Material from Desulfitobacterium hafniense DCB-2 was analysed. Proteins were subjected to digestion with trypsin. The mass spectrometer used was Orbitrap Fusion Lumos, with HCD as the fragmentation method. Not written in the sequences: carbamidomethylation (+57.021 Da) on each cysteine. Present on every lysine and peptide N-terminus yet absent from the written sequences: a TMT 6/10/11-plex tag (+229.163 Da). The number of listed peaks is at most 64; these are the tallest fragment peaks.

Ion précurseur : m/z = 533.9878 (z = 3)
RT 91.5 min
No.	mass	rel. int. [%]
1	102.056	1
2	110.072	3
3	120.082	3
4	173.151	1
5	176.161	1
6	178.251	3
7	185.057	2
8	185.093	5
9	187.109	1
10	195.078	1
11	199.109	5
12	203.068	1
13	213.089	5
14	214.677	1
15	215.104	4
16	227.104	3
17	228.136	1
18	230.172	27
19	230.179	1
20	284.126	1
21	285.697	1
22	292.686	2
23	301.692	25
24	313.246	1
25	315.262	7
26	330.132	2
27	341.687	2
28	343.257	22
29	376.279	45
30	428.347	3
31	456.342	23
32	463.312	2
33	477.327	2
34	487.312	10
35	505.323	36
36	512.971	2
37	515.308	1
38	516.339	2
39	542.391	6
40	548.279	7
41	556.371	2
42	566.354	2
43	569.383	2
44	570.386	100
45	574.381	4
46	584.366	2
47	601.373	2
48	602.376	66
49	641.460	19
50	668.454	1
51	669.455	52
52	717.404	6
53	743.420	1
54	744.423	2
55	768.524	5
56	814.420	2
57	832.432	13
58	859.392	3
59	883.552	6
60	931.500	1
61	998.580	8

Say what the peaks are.
ion	m/z
y1	376.279
y2	505.323
y3	602.376
y3 2+	301.692
y4	717.404
y5	832.432
y6	931.500
b1	343.257
b2	456.342
b3	570.386
b4	669.455
b5	768.524
b6	883.552
b7	998.580
y2-H2O	487.312
y3-H2O	584.366
y3-H2O 2+	292.686
y5-H2O	814.420
a1	315.262
a2	428.347
a3	542.391
a4	641.460
int. DP-CO	185.093
int. VD-CO	187.109
int. PE-CO	199.109
int. DP	213.089
int. VD	215.104
int. PE	227.104
int. IN	228.136
int. VDD	330.132
imm E	102.056
cleaved tag	230.172

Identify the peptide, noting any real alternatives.
LINVVDDPEK (99%)

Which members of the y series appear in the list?
y1, y2, y3, y4, y5 and y6.

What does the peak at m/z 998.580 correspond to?
The ion at m/z 998.580 is b7, corresponding to the first 7 residues (LINVVDD), charge 1+.